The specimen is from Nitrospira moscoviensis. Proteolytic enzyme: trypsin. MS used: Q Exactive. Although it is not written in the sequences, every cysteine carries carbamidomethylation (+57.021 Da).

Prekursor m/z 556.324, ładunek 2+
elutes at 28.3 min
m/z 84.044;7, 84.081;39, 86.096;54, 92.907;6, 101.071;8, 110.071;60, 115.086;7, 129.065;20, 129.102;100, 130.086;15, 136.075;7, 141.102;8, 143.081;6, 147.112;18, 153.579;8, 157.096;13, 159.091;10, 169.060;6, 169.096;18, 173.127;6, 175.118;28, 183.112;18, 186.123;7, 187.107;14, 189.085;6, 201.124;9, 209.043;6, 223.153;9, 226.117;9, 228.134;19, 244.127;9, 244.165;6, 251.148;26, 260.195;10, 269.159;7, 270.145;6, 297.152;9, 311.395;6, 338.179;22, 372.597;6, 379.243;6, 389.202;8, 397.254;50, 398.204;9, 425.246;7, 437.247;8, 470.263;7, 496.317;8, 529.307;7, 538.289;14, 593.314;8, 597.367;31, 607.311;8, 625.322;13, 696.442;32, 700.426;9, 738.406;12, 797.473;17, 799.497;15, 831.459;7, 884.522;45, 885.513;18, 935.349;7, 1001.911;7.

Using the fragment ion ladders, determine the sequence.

The uncharged mass of the precursor at m/z 556.324 (2+) is 1110.633 Da.

y-ion ladder, read starting at the C-terminus, from H2O plus a proton (19.018):
y1 147.112: +128.094 = K
y2 260.195: +113.083 = L/I
y3 397.254: +137.059 = H
y4 496.317: +99.063 = V
y5 597.367: +101.050 = T
y6 696.442: +99.075 = V
y7 797.473: +101.031 = T
y8 884.522: +87.049 = S
Last y -> MH+ (whole peptide): 227.12 = a mass that would fit A + R, or L/I + N, or Q + V

b ladder from the N-terminus, baseline proton = 1.007:
b ion 129.065: +128.058 = a mass that would fit Q, or A + G
b ion 228.134: +99.069 = V

Result: [128.058]VSTVTVHLK, incomplete where a mass is shown. Each L may be isoleucine.

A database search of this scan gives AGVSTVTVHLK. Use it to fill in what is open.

The gap of 128.058 is AG, calculated 128.059.
Calculated mass 1110.640 Da; observed 1110.633 Da.

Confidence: 99%
Ions assigned: 147.112 [y1]; 260.195 [y2]; 397.254 [y3]; 496.317 [y4]; 597.367 [y5]; 696.442 [y6]; 797.473 [y7]; 884.522 [y8]; 129.065 [b2]; 228.134 [b3]; 129.102 [y1-H2O]; 130.086 [y1-NH3]; 379.243 [y3-H2O]; 297.152 [b4-H2O]; 398.204 [b5-H2O]; 101.071 [a2]; 157.096 [int(GV)]; 169.096 [int(VS-H2O)]; 173.127 [int(TV-CO)]; 183.112 [int(TV-H2O)]; 187.107 [int(VS)]; 189.085 [int(ST)]; 201.124 [int(TV)]; 223.153 [int(HL-CO)]; 226.117 [int(GVS-H2O)]; 244.127 [int(GVS)]; 251.148 [int(HL)]; 338.179 [int(TVH)]; 389.202 [int(STVT)]; 437.247 [int(VTVH)]; 84.081 [imm(K-NH3)]; 86.096 [imm(L/I)]; 110.071 [imm(H)]